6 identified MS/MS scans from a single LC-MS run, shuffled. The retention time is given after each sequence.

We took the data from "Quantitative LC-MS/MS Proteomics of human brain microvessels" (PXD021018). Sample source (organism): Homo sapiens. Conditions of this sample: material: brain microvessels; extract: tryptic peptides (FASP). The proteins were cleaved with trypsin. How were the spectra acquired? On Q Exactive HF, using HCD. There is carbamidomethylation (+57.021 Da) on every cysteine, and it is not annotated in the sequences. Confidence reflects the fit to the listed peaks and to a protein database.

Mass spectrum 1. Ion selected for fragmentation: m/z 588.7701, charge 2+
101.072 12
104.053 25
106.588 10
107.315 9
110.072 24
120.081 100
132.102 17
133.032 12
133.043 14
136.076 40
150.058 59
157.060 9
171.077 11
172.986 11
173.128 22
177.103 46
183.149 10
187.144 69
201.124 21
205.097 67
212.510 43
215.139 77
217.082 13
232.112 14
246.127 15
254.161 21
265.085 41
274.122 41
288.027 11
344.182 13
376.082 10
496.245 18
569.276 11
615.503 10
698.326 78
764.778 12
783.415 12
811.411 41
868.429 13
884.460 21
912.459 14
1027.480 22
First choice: RPEWELTDM
Confidence in the match: firm
Ion assignments: 698.326 (b_5+) | 150.058 (y_1+) | 811.411 (b_6+) | 265.085 (y_2+) | 104.053 (Imm-M) | 1027.480 (b_8+) | 254.161 (b_2+) | 884.460 (a_7+) | 912.459 (b_7+) | 344.182 (int ELT) | 783.415 (a_6+)
Retention time: 99.0 min

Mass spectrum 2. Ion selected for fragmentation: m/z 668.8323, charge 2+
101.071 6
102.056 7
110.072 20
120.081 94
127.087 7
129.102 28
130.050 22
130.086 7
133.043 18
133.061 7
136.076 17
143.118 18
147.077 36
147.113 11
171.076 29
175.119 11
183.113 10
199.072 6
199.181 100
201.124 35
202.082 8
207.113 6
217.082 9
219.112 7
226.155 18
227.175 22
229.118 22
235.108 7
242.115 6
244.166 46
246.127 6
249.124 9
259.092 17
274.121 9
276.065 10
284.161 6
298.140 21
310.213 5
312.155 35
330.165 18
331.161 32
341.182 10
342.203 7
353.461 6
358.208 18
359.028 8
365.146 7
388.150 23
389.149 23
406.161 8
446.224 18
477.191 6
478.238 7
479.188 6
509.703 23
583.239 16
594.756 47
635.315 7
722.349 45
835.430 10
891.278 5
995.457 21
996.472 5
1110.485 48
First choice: ILDCLSNYNPK
Confidence in the match: firm
Ion assignments: 199.181 (a_2+) | 1110.485 (y_9+) | 244.166 (y_2+) | 722.349 (y_6+) | 129.102 (y_1-H2O+) | 389.149 (int LDC) | 227.175 (b_2+) | 995.457 (y_8+) | 133.043 (Imm-C(cam)) | 226.155 (y_2-H2O+) | 358.208 (y_3+) | 136.076 (Imm-Y) | 147.113 (y_1+) | 835.430 (y_7+) | 341.182 (y_3-NH3+) | 130.086 (y_1-NH3+) | 635.315 (y_5+) | 342.203 (b_3+) | 365.146 (int SNY) | 479.188 (int SNYN)
Retention time: 70.7 min

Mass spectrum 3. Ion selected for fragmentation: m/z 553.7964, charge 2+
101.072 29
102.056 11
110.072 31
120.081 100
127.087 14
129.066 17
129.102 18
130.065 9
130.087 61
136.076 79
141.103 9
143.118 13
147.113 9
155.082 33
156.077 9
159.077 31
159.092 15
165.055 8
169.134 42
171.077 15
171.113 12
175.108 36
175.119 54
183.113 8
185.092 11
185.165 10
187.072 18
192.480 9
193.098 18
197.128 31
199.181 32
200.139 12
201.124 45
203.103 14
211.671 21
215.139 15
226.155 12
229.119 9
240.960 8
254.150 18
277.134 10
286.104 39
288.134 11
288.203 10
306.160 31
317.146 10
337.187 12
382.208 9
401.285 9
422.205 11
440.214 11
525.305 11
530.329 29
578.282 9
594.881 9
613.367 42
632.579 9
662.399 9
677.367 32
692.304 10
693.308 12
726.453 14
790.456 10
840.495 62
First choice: TTNIM(+15.99)EILR
Confidence in the match: firm
Ion assignments: 840.495 (y_7-CH4SO+) | 175.119 (y_1+) | 613.367 (y_5-CH4SO+) | 175.108 (a_2+) | 677.367 (y_5+) | 530.329 (y_4+) | 203.103 (b_2+) | 726.453 (y_6-CH4SO+) | 102.056 (Imm-E) | 185.092 (b_2-H2O+) | 790.456 (y_6+) | 317.146 (b_3+) | 288.203 (y_2+) | 401.285 (y_3+)
Retention time: 60.0 min

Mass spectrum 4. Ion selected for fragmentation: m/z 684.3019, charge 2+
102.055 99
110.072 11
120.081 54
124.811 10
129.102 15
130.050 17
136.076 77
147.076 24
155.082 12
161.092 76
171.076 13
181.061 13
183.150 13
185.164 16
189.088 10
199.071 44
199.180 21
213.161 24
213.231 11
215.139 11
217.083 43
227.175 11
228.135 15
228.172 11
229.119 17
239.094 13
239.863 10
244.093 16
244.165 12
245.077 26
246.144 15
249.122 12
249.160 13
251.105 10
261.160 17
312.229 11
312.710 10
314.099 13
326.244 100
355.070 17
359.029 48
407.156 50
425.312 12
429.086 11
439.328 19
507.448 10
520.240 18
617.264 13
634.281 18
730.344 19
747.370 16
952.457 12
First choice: QDYINLDESEAA
Confidence in the match: firm
Ion assignments: 102.055 (Imm-E) | 136.076 (Imm-Y) | 161.092 (y_2+) | 407.156 (b_3+) | 730.344 (b_6-NH3+) | 520.240 (b_4+) | 634.281 (b_5+) | 747.370 (b_6+) | 244.093 (b_2+)
Retention time: 96.4 min

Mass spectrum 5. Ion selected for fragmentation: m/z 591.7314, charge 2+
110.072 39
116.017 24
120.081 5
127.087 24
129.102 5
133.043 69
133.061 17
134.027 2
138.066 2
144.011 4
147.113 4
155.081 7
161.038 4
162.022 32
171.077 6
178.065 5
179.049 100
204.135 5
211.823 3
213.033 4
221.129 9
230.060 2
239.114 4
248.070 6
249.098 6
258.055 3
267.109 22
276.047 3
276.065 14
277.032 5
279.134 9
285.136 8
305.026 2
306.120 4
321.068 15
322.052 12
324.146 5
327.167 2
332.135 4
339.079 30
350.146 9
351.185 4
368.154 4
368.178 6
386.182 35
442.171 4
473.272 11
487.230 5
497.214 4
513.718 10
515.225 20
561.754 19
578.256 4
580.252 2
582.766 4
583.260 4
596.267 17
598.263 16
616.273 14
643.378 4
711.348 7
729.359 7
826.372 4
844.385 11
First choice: TFHETLDCC
Confidence in the match: firm
Ion assignments: 179.049 (y_1+) | 133.043 (Imm-C(cam)) | 110.072 (Imm-H) | 386.182 (b_3+) | 339.079 (y_2+) | 267.109 (int HE) | 515.225 (b_4+) | 598.263 (b_5-H2O+) | 321.068 (y_2-H2O+) | 616.273 (b_5+) | 276.065 (int DC) | 844.385 (b_7+) | 350.146 (int HET-H2O) | 221.129 (a_2+) | 285.136 (int FH) | 711.348 (b_6-H2O+) | 729.359 (b_6+) | 249.098 (int HE-H2O) | 248.070 (int DC-CO) | 120.081 (Imm-F) | 487.230 (a_4+) | 239.114 (int HE-CO) | 497.214 (b_4-H2O+) | 368.154 (int HET) | 161.038 (y_1-H2O+) | 826.372 (b_7-H2O+)
Retention time: 29.2 min

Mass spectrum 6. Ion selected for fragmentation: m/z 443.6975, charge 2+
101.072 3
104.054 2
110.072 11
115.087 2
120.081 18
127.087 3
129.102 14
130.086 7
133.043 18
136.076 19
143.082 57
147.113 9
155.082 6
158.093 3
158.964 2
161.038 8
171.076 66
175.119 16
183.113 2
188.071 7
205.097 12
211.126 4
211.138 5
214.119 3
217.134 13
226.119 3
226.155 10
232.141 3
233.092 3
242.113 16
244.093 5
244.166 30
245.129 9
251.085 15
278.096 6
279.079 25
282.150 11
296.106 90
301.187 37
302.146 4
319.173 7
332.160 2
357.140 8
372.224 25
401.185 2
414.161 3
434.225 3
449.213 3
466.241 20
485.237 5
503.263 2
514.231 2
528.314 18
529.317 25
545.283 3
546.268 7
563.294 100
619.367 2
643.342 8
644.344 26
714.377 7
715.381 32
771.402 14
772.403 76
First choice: CYPFSGR
Confidence in the match: firm
Ion assignments: 563.294 (y_5+) | 296.106 (a_2+) | 466.241 (y_4+) | 136.076 (Imm-Y) | 120.081 (Imm-F) | 133.043 (a_1+) | 175.119 (y_1+) | 282.150 (y_5++) | 546.268 (y_5-NH3+) | 319.173 (y_3+) | 302.146 (y_3-NH3+) | 158.093 (y_1-NH3+) | 545.283 (y_5-H2O+) | 232.141 (y_2+) | 449.213 (y_4-NH3+) | 332.160 (int PFS)
Retention time: 27.1 min